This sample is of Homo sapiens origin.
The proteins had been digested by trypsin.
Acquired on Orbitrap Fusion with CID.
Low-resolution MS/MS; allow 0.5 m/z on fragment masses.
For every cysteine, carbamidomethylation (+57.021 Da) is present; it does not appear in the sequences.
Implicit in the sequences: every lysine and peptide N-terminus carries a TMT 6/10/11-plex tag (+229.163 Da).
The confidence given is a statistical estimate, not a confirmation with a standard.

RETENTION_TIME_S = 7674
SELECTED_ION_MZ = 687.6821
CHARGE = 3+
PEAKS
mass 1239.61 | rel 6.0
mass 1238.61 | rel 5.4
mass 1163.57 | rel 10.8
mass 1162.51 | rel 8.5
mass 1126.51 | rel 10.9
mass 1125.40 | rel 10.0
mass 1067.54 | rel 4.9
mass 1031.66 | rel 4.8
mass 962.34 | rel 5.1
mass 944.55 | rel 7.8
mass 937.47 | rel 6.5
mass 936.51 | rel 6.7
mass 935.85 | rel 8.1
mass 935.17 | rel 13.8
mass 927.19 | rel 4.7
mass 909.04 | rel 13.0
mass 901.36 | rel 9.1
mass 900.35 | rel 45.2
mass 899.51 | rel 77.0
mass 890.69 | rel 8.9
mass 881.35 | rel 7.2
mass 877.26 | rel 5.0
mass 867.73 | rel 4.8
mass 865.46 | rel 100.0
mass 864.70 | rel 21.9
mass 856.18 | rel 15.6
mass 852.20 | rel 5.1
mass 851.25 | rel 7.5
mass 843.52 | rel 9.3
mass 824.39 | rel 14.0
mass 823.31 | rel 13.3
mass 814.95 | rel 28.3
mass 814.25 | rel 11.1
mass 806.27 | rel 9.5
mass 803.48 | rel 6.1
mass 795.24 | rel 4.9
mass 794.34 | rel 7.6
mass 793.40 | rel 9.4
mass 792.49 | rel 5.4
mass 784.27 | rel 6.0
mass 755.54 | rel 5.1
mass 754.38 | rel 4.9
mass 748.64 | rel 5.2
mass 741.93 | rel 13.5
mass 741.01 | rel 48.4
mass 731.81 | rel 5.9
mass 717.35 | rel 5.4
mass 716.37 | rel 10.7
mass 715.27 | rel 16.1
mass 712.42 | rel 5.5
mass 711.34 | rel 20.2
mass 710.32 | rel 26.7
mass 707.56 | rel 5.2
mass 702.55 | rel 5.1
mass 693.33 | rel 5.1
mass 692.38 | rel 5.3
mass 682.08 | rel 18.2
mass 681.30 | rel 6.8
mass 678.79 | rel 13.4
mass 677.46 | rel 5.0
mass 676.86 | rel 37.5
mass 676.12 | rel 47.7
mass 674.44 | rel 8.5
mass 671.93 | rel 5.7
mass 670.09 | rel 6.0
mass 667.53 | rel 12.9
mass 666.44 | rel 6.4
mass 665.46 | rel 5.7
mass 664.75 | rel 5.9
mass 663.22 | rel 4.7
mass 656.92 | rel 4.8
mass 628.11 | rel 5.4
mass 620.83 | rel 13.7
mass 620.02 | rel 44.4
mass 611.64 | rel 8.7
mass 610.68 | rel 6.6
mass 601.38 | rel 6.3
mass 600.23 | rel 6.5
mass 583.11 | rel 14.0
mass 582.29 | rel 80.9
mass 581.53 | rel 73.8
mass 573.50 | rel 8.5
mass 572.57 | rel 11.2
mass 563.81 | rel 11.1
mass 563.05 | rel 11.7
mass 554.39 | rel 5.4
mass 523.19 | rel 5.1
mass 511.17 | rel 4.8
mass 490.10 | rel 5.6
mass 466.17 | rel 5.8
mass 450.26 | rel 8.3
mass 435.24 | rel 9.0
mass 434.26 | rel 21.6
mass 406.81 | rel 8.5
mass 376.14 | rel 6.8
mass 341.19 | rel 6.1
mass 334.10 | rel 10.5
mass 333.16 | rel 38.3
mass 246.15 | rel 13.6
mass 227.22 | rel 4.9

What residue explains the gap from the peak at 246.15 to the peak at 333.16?
The peaks are 87.01 apart, matching serine (S) with residue mass 87.03.

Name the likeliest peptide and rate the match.
PSADDPSPELLEFTSAR, probability 0.99

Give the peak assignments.
246.15	y2
333.16	y3
434.26	y4
710.32	y6
823.31	y7
936.51	y8
1162.51	y10
824.39	y15 2+
600.23	b4
715.27	b5
406.81	b6 2+
1125.40	b9
1238.61	b10
620.02	b10 2+
676.12	b11 2+
741.01	b12 2+
692.38	y6-H2O
667.53	b11-H2O 2+
935.17	b16-H2O 2+
581.53	y10 2+ or y5
899.51	b7 or b15-H2O 2+

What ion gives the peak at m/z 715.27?
m/z 715.27 is labelled b5, which refers to the first 5 residues (PSADD), charge 1+.